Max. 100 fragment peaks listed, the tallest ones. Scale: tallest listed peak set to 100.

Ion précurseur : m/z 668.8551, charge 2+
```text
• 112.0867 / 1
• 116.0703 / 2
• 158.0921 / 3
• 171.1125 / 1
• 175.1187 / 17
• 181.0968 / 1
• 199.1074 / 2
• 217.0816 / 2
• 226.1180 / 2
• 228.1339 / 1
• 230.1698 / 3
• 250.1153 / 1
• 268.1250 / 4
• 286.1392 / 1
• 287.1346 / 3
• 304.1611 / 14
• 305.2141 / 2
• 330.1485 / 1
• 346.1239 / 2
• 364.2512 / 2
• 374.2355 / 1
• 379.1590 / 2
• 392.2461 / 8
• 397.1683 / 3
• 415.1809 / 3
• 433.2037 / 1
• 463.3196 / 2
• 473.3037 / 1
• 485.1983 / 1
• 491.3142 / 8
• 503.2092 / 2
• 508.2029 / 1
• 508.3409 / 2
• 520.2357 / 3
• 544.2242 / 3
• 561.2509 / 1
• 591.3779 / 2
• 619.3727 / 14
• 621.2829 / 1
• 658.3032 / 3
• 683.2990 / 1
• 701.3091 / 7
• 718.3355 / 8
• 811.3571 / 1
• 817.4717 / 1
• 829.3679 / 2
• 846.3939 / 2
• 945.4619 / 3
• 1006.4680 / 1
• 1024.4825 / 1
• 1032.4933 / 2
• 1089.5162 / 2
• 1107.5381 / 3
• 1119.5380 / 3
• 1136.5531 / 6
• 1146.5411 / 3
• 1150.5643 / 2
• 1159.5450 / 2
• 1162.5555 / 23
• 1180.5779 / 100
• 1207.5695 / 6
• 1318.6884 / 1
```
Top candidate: [+304.2071]-SVQPTSEER (prob. 99%)
PTMs: a TMTpro tag on the N-terminus
Calculated mass: 1335.6955 Da
Bond coverage: 8 of 8
From protein: Septin-9 (Septin9, Q80UG5)
Precursor neutral mass: 1335.696 Da
Order taken from the database: none
Annotated peaks:
- 175.1187: y_1
- 304.1611: y_2
- 433.2037: y_3
- 520.2357: y_4
- 621.2829: y_5
- 718.3355: y_6
- 846.3939: y_7
- 945.4619: y_8
- 392.2461: b_1
- 491.3142: b_2
- 619.3727: b_3
- 817.4717: b_5
- 158.0921: y_1-NH3
- 287.1346: y_2-NH3
- 503.2092: y_4-NH3
- 701.3091: y_6-NH3
- 829.3679: y_7-NH3
- 473.3037: b_2-H2O
- 364.2512: a_1
- 463.3196: a_2
- 591.3779: a_3
- 286.1392: internal-PTS
- 346.1239: internal-SEE
- 415.1809: internal-PTSE
- 544.2242: internal-PTSEE
- 112.0867: R-NH3 immonium
- 305.2141: cleaved tag

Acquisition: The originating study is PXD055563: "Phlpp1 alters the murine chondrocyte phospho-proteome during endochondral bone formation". This one is from Mus musculus. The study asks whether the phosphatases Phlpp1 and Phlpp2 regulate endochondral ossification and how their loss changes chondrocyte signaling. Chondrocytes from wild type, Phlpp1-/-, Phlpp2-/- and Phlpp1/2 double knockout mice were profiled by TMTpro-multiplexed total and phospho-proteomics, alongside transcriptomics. Conditions of this sample: material: chondrocytes; extract: total protein (unenriched); fraction: 02. Proteolysis was carried out with trypsin. Spectrometer: Orbitrap Fusion Lumos.